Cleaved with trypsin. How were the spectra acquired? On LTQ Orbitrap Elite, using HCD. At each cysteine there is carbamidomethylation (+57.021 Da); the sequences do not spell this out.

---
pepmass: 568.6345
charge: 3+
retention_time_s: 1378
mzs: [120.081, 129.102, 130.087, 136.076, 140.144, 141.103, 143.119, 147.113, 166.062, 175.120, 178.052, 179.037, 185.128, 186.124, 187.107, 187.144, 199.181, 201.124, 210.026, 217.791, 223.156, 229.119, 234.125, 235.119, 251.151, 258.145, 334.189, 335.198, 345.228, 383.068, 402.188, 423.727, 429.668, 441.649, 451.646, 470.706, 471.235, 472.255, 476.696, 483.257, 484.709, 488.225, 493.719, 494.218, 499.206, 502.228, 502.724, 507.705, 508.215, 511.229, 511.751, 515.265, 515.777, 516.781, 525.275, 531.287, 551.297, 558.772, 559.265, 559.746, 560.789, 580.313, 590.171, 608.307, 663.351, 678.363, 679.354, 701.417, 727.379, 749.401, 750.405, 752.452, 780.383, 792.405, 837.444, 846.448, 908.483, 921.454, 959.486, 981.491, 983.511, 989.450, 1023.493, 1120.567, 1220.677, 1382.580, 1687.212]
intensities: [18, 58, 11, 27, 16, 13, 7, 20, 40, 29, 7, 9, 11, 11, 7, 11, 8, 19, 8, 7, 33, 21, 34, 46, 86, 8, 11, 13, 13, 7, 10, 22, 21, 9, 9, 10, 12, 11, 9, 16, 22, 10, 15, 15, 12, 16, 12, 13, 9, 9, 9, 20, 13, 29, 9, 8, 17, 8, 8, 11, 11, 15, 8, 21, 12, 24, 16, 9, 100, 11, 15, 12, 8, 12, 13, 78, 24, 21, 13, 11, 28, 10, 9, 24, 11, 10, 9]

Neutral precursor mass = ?
Applying (m/z − 1.00728) × 3 yields 1702.882 Da.

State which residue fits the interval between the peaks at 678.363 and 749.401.
The gap equals 71.038 and corresponds to alanine (A), which has a residue mass of 71.037.

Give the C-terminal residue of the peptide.
Residue: arginine (R).

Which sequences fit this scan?
LHPHVHHPAFADVAR
Posterior probability: 0.99

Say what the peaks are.
y13^2+: 727.379
b2: 251.151
y8: 846.448
a2: 223.156
y1: 175.120
y9: 983.511
y6: 678.363
y10: 1120.567
y8^2+: 423.727
int. PHVHH: 608.307
F immonium: 120.081
int. PAFAD: 502.228
y9-H2O^2+: 483.257
y3: 345.228
int. PHV: 334.189
y7: 749.401
y10^2+: 560.789
y5: 531.287

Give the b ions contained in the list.
b2.

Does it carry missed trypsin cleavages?
Zero.

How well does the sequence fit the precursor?
The calculated m/z is 568.6341, so the error is +0.7 ppm.

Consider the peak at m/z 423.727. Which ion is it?
Identity of m/z 423.727: y8^2+ - the last 8 residues (PAFADVAR), charge 2+.